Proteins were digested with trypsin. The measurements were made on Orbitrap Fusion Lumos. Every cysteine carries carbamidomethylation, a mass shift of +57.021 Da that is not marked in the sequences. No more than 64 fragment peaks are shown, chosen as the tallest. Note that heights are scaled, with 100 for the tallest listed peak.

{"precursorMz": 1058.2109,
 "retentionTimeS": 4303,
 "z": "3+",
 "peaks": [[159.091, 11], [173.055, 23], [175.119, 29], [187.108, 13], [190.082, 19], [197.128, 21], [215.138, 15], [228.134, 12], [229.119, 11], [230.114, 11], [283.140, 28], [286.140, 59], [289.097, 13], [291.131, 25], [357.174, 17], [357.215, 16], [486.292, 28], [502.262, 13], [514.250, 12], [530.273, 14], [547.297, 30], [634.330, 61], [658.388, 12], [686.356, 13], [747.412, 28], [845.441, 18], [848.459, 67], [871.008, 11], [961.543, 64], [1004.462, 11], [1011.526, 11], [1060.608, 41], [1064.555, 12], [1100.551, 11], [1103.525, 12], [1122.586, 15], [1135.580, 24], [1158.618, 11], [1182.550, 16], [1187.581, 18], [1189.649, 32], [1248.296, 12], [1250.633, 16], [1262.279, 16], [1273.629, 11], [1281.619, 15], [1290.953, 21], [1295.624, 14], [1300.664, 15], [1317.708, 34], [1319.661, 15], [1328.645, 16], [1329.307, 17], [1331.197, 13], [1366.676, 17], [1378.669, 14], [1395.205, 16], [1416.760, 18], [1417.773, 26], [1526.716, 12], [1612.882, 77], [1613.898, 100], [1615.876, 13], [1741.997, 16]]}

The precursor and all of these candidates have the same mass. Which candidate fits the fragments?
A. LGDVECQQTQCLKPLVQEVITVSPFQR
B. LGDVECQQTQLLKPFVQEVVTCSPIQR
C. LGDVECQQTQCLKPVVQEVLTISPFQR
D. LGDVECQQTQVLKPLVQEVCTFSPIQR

LGDVECQQTQCLKPVVQEVLTISPFQR, choice C.

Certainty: secure
Peak assignments: int(GD) = 173.055, y1 = 175.119, int(PV) = 197.128, int(LT) = 215.138, int(VQ) = 228.134, int(VE) = 229.119, int(QT) = 230.114, b3 = 286.140, int(CQ) = 289.097, int(VQE) = 357.174, b5 = 514.250, y4-17 = 530.273, y4 = 547.297, y5 = 634.330, y6 = 747.412, y7 = 848.459, y15(2+) = 871.008, y8 = 961.543, y9 = 1060.608, y10 = 1189.649, y11-17 = 1300.664, y11 = 1317.708, y12 = 1416.760, y12 isotope = 1417.773, y14 = 1612.882, y14 isotope = 1613.898